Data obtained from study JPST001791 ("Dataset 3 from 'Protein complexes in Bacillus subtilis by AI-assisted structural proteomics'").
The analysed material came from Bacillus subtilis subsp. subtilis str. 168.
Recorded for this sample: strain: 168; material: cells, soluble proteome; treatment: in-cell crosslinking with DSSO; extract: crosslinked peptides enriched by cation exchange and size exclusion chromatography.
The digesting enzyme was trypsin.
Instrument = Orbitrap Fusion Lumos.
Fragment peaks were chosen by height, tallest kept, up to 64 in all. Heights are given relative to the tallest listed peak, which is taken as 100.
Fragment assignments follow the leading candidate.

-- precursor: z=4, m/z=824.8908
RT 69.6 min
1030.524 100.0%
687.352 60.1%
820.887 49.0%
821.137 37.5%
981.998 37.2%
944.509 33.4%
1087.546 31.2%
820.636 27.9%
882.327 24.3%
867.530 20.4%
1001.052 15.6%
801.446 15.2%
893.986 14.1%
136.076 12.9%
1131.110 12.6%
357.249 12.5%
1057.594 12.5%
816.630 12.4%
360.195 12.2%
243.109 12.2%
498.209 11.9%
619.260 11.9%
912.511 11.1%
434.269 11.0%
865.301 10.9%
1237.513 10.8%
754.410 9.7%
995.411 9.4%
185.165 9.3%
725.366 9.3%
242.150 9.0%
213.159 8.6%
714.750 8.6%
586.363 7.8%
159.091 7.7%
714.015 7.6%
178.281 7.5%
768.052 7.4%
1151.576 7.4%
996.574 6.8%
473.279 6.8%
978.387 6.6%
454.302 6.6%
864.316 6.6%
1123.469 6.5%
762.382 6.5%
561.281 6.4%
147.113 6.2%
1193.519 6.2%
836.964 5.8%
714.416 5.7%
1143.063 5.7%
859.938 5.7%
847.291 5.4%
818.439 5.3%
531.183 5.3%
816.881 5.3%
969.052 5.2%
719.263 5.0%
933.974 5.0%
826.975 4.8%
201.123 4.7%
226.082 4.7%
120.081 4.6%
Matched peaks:
mz,ion
147.113,y1
357.249,y3
867.530,y8
434.269,y8++
996.574,y9
859.938,y15++
981.998,y17++
1030.524,y18++
687.352,y18+++
1087.546,y19++
725.366,y19+++
1151.576,y20++
768.052,y20+++
531.183,b4
719.263,b6
882.327,b7
995.411,b8
1123.469,b9
1237.513,b10
1143.063,y20-NH3++
864.316,b7-H2O
865.301,b7-NH3
978.387,b8-NH3
820.636,precursor-NH3++++
242.150,IQ internal
243.109,QN internal
120.081,immonium F
136.076,immonium Y
159.091,immonium W
820.887,precursor-NH3++++ isotope
821.137,precursor-NH3++++ 2nd isotope
Possible identities:
1. WDNDSTYIQNPPFFEEMSVEPGKVEPLK: fairly high, 90%
Formula: C150H218N34O48S
Calculated monoisotopic mass: 3295.5383 Da
Mass error: -1.3 ppm
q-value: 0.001
Protein: Aconitate hydratase A (citB, P09339)
Location: 649-676
Protein's organism: Bacillus subtilis
Residues the ladder does not order: W1-D4, S5-T6, P12-F13, F14-V19, P21-E25, P26-L27